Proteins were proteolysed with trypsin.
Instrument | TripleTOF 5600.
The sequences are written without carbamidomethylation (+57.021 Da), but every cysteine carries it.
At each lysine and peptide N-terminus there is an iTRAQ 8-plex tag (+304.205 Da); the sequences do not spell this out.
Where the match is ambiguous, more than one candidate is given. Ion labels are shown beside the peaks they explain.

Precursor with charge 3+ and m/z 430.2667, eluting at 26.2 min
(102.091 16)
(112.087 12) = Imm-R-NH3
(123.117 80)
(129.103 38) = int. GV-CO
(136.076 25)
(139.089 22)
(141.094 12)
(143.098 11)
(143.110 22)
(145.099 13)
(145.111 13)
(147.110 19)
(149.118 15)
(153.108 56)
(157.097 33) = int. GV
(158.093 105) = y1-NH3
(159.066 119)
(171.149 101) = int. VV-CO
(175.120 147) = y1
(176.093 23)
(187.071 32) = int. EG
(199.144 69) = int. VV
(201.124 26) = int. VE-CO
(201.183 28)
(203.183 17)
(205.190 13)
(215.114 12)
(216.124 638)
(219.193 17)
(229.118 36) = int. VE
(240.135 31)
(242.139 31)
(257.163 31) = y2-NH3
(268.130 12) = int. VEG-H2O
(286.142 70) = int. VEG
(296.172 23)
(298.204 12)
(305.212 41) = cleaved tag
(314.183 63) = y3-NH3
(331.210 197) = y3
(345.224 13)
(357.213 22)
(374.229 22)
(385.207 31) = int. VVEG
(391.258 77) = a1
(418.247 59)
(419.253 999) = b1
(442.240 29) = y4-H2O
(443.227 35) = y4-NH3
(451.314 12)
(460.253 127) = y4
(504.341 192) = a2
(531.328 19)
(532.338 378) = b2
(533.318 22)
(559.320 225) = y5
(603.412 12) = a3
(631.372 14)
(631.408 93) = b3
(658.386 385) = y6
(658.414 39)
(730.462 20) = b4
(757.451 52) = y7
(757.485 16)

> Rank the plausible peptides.
* NIVVVEGVR - 99%

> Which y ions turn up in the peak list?
y1, y3, y4, y5, y6 and y7.

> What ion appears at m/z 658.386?
The ion observed at m/z 658.386 is y6. It represents the last 6 residues (VVEGVR), charge 1+.

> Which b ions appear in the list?
b1, b2, b3 and b4.